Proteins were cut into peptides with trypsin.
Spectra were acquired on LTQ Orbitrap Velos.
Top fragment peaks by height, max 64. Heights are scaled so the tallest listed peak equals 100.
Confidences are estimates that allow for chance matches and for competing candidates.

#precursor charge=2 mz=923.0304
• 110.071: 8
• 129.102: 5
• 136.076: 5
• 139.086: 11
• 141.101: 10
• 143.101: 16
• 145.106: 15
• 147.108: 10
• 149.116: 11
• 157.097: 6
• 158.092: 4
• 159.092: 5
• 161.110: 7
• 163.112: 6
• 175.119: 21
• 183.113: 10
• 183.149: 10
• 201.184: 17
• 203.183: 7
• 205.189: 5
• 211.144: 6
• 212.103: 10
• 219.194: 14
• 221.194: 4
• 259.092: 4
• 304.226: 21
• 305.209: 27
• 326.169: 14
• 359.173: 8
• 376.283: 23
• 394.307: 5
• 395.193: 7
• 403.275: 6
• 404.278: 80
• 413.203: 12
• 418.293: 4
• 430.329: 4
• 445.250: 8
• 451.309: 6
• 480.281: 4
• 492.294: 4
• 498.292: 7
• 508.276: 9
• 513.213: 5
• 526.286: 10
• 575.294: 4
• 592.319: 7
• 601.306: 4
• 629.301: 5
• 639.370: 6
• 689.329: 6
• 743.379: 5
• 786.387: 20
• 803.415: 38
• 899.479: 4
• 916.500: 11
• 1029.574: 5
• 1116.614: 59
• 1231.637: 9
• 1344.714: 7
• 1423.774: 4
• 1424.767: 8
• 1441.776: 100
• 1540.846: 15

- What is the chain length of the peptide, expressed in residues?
  It has 15 residues.

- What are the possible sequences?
  (itraq8)-VPLDSLLPNFGGGVR - firm, 99%

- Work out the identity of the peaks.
  * 129.10 = internal-GV-CO
* 157.10 = internal-GV
* 158.09 = y1-NH3
* 175.12 = y1
* 183.15 = internal-PL-CO
* 211.14 = internal-PL
* 212.10 = internal-PN
* 305.21 = cleaved tag
* 326.17 = internal-PLD
* 359.17 = internal-PNF
* 376.28 = a1
* 404.28 = b1
* 413.20 = internal-PLDS
* 445.25 = y5
* 526.29 = internal-PLDSL
* 575.29 = y6-NH3
* 592.32 = y6
* 639.37 = internal-PLDSLL
* 689.33 = y7-NH3
* 786.39 = y8-NH3
* 803.42 = y8
* 899.48 = y9-NH3
* 916.50 = y9
* 1029.57 = y10
* 1116.61 = y11
* 1231.64 = y12
* 1344.71 = y13
* 1423.77 = y14-H2O
* 1424.77 = y14-NH3
* 1441.78 = y14

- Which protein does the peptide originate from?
  NADH:ubiquinone oxidoreductase intermediate-associated protein 30 domain-containing protein (PTTT1_LOCUS7131, A0A8J9S0T5), residues 136 to 150.

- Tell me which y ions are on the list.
  y1, y5, y6, y8, y9, y10, y11, y12, y13 and y14.

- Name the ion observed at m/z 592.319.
  Ion: y6. m/z: 592.319. Corresponds to the last 6 residues (FGGGVR), charge 1+.